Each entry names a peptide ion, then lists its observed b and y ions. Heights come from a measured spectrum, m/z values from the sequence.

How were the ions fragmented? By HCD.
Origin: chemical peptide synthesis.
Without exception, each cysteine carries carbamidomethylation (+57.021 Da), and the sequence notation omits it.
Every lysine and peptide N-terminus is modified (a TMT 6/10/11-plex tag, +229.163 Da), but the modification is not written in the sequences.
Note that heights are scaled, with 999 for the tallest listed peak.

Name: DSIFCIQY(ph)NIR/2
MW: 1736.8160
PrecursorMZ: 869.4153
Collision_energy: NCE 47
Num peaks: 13
175.119 849 y_1
288.203 180 y_2
345.197 999 b_1
402.246 90 y_3
432.229 969 b_2
545.313 739 b_3
645.276 40 y_4
692.382 509 b_4
773.334 20 y_5
852.412 270 b_5
886.418 20 y_6
965.496 40 b_6
1093.555 10 b_7

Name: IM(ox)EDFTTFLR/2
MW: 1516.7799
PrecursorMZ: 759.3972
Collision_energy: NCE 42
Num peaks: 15
175.119 899 y_1
288.203 80 y_2
343.254 999 b_1
435.271 200 y_3
490.290 60 b_2
536.319 240 y_4
619.332 90 b_3
637.367 100 y_5
734.359 190 b_4
784.435 909 y_6
881.428 100 b_5
899.462 240 y_7
982.475 60 b_6
1028.505 140 y_8
1083.523 50 b_7

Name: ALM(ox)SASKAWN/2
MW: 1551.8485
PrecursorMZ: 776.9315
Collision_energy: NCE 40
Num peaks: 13
133.061 10 y_1
301.207 999 b_1
319.140 20 y_2
414.291 460 b_2
561.327 40 b_3
582.347 50 b_7²⁺
617.865 30 b_8²⁺
648.359 20 b_4
719.396 20 b_5
747.435 70 y_4
834.467 70 y_5
905.504 80 y_6
992.536 60 y_7

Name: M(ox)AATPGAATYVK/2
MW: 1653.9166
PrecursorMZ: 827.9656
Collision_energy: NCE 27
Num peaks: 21
376.276 719 y_1
377.206 380 b_1
448.243 230 b_2
475.344 260 y_2
518.305 60 y_8²⁺
519.280 480 b_3
568.829 30 y_9²⁺
620.328 999 b_4
638.407 170 y_3
739.455 160 y_4
810.492 170 y_5
845.439 80 b_7
881.529 60 y_6
916.476 60 b_8
938.551 50 y_7
1035.604 919 y_8
1136.651 200 y_9
1180.587 50 b_10
1207.688 110 y_10
1278.725 130 y_11
1279.655 120 b_11

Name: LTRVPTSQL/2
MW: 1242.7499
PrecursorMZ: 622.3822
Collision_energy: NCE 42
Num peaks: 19
132.102 311 y_1
260.160 244 y_2
343.254 999 b_1
347.193 200 y_3
350.239 133 b_4²⁺
398.766 133 b_5²⁺
444.302 400 b_2
448.240 44 y_4
449.290 178 b_6²⁺
492.806 355 b_7²⁺
545.293 644 y_5
556.835 355 b_8²⁺
600.403 377 b_3
644.361 67 y_6
699.471 67 b_4
800.462 89 y_7
897.572 44 b_6
901.510 266 y_8
984.604 44 b_7

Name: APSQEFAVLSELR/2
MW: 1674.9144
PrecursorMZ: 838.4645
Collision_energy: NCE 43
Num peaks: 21
175.119 769 y_1
288.203 859 y_2
301.207 999 b_1
398.260 50 b_2
417.246 70 y_3
485.292 90 b_3
504.278 120 y_4
613.351 150 b_4
617.362 110 y_5
716.430 90 y_6
742.393 430 b_5
787.467 110 y_7
889.462 160 b_6
934.536 160 y_8
960.499 240 b_7
1059.567 80 b_8
1063.578 70 y_9
1172.651 20 b_9
1191.637 30 y_10
1278.669 60 y_11
1375.722 190 y_12

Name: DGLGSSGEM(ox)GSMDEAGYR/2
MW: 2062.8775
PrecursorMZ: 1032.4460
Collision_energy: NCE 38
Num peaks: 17
175.119 300 y_1
338.182 50 y_2
345.197 549 b_1
395.204 110 y_3
402.219 330 b_2
466.241 480 y_4
515.303 360 b_3
572.324 240 b_4
595.283 999 y_5
659.356 190 b_5
710.310 100 y_6
746.388 130 b_6
803.410 90 b_7
841.351 50 y_7
928.383 30 y_8
932.452 360 b_8
985.404 140 y_9

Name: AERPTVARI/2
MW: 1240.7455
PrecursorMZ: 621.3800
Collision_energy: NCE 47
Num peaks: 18
132.102 59 y_1
288.203 103 y_2
301.207 852 b_1
342.206 176 b_4²⁺
359.240 88 y_3
392.729 147 b_5²⁺
406.759 147 y_7²⁺
430.250 999 b_2
442.264 176 b_6²⁺
458.309 59 y_4
477.782 250 b_7²⁺
555.833 338 b_8²⁺
559.356 73 y_5
586.351 235 b_3
656.409 588 y_6
683.404 132 b_4
784.451 73 b_5
883.520 176 b_6

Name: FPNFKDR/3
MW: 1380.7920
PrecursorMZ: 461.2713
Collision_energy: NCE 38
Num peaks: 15
175.119 999 y_1
290.146 50 y_2
324.206 20 y_3²⁺
377.239 909 b_1
397.740 50 y_4²⁺
454.761 40 y_5²⁺
474.291 30 b_2
503.288 939 y_6²⁺
546.834 110 b_5²⁺
588.334 250 b_3
604.347 430 b_6²⁺
647.404 20 y_3
735.403 50 b_4
908.515 20 y_5
1005.568 90 y_6

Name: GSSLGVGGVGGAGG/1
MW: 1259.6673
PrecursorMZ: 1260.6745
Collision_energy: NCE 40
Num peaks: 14
133.061 30 y_2
204.098 20 y_3
287.192 210 b_1
318.141 20 y_5
374.224 380 b_2
461.256 809 b_3
574.340 480 b_4
631.361 999 b_5
730.430 180 b_6
787.451 240 b_7
844.473 210 b_8
943.541 20 b_9
1000.562 30 b_10
1057.584 10 b_11

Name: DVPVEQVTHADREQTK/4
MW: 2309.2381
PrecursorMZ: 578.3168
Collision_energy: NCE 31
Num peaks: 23
376.276 59 y_1
405.221 176 y_8³⁺
438.904 206 y_9³⁺
444.266 411 b_2
445.766 59 y_5²⁺
471.926 88 y_10³⁺
477.323 29 y_2
514.613 88 y_11³⁺
526.281 59 b_12³⁺
538.799 323 y_7²⁺
541.318 29 b_3
569.295 59 b_13³⁺
607.328 588 y_8²⁺
623.001 59 y_14³⁺
640.387 441 b_4
657.852 999 y_9²⁺
707.386 382 y_10²⁺
769.429 323 b_5
771.415 323 y_11²⁺
835.937 147 y_12²⁺
897.488 235 b_6
996.556 59 b_7
1097.604 29 b_8

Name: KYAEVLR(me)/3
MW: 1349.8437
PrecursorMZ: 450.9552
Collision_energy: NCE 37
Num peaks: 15
189.135 749 y_1
294.218 130 b_1²⁺
302.219 50 y_2
375.749 100 b_2²⁺
401.287 160 y_3
411.268 140 b_3²⁺
475.789 999 b_4²⁺
525.323 410 b_5²⁺
530.330 100 y_4
581.865 140 b_6²⁺
587.428 20 b_1
601.367 130 y_5
764.430 180 y_6
950.571 60 b_4
1049.640 10 b_5

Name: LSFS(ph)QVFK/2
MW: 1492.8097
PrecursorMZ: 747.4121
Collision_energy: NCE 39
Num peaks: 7
343.254 999 b_1
376.276 869 y_1
430.286 699 b_2
523.344 859 y_2
577.355 290 b_3
622.413 310 y_3
750.471 240 y_4

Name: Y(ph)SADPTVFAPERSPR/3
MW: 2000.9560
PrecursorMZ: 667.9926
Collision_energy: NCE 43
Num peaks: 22
175.119 120 y_1
258.156 90 y_4²⁺
272.172 80 y_2
359.204 100 y_3
371.204 80 y_6²⁺
406.722 40 y_7²⁺
473.200 110 b_1
480.257 60 y_8²⁺
515.305 50 y_4
529.791 40 y_9²⁺
560.232 90 b_2
580.315 30 y_10²⁺
628.841 649 y_11²⁺
631.269 150 b_3
741.400 90 y_6
746.296 999 b_4
765.389 20 y_14²⁺
812.437 50 y_7
944.396 40 b_6
959.506 50 y_8
1058.574 20 y_9
1256.675 10 y_11